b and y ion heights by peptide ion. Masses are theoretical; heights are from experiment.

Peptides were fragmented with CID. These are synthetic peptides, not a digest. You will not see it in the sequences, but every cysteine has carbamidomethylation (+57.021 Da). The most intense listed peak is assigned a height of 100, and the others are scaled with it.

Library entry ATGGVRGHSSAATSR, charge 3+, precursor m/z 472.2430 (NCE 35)
BEGIN PEAKS
  (173.092) 5.2 "b2"
  (230.114) 1.1 "b3"
  (262.151) 0.8 "y2"
  (287.135) 1.5 "b4"
  (296.656) 1.0 "y6++"
  (363.199) 2.3 "y3"
  (368.696) 11.6 "b8++"
  (386.203) 3.0 "b5"
  (408.702) 5.7 "y8++"
  (412.212) 10.9 "b9++"
  (434.236) 9.1 "y4"
  (455.728) 19.5 "b10++"
  (491.247) 5.4 "b11++"
  (505.273) 8.6 "y5"
  (526.765) 3.1 "b12++"
  (542.305) 5.7 "b6"
  (564.797) 1.4 "y11++"
  (592.305) 14.9 "y6"
  (593.308) 4.9 "y12++"
  (621.819) 100.0 "y13++"
  (672.342) 7.9 "y14++"
  (679.337) 9.1 "y7"
  (736.385) 6.4 "b8"
  (816.396) 0.7 "y8"
  (823.417) 0.3 "b9"
  (873.417) 1.6 "y9"
  (910.449) 0.6 "b10"
END PEAKS

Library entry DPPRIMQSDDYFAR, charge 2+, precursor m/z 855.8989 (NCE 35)
BEGIN PEAKS
  (246.156) 0.1 "y2"
  (310.140) 0.1 "b3"
  (393.224) 0.1 "y3"
  (437.190) 0.1 "y7++"
  (463.232) 0.1 "b8++"
  (466.241) 0.1 "b4"
  (501.220) 0.1 "y8++"
  (556.288) 2.0 "y4"
  (566.740) 0.1 "y9++"
  (578.259) 0.1 "b10++"
  (579.325) 0.1 "b5"
  (623.282) 0.1 "y10++"
  (659.790) 0.1 "b11++"
  (671.315) 1.1 "y5"
  (701.333) 0.7 "y11++"
  (710.365) 0.1 "b6"
  (733.324) 1.0 "b12++"
  (749.859) 0.5 "y12++"
  (768.843) 0.2 "b13++"
  (786.342) 0.1 "y6"
  (798.385) 100.0 "y13++"
  (838.424) 1.6 "b7"
  (873.374) 0.1 "y7"
  (925.456) 0.8 "b8"
  (1001.432) 0.1 "y8"
  (1040.483) 1.6 "b9"
  (1132.473) 0.1 "y9"
  (1155.510) 0.6 "b10"
  (1245.557) 0.1 "y10"
  (1318.573) 0.1 "b11"
  (1401.658) 0.1 "y11"
  (1465.642) 0.1 "b12"
  (1498.711) 0.1 "y12"
  (1536.679) 0.1 "b13"
END PEAKS

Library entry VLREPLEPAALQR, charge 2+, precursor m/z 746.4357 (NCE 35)
BEGIN PEAKS
  (213.160) 0.6 "b2"
  (303.178) 1.6 "y2"
  (328.198) 0.5 "y6++"
  (369.261) 17.2 "b3"
  (392.719) 0.5 "y7++"
  (416.262) 3.3 "y3"
  (419.245) 0.8 "b7++"
  (449.261) 0.5 "y8++"
  (487.299) 4.4 "y4"
  (497.788) 1.0 "y9++"
  (498.303) 18.3 "b4"
  (503.290) 2.0 "b9++"
  (538.809) 5.1 "b10++"
  (558.336) 1.8 "y5"
  (562.309) 0.6 "y10++"
  (595.351) 6.7 "b11++"
  (595.356) 6.7 "b5"
  (640.359) 10.5 "y11++"
  (655.389) 100.0 "y6"
  (659.380) 1.1 "b12++"
  (696.902) 6.1 "y12++"
  (708.440) 11.8 "b6"
  (784.431) 8.4 "y7"
  (837.483) 77.5 "b7"
  (897.515) 4.0 "y8"
  (934.536) 2.2 "b8"
  (994.568) 79.5 "y9"
  (1005.573) 7.8 "b9"
  (1076.610) 14.1 "b10"
  (1123.611) 25.4 "y10"
  (1189.694) 11.6 "b11"
  (1279.712) 0.1 "y11"
  (1317.753) 21.7 "b12"
END PEAKS

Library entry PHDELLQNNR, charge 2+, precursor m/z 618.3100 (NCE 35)
BEGIN PEAKS
  (175.119) 1.8 "y1"
  (235.119) 37.0 "b2"
  (289.162) 3.8 "y2"
  (350.146) 8.1 "b3"
  (353.182) 1.6 "b6++"
  (403.205) 12.3 "y3"
  (417.211) 0.6 "b7++"
  (474.233) 0.4 "b8++"
  (479.188) 13.6 "b4"
  (501.254) 0.6 "y8++"
  (531.254) 31.5 "b9++"
  (531.263) 31.5 "y4"
  (569.784) 100.0 "y9++"
  (592.273) 22.3 "b5"
  (644.347) 30.3 "y5"
  (705.357) 18.2 "b6"
  (757.432) 23.1 "y6"
  (833.415) 9.6 "b7"
  (886.474) 34.0 "y7"
  (947.458) 4.6 "b8"
  (1001.501) 75.3 "y8"
  (1061.501) 12.6 "b9"
  (1138.560) 5.4 "y9"
END PEAKS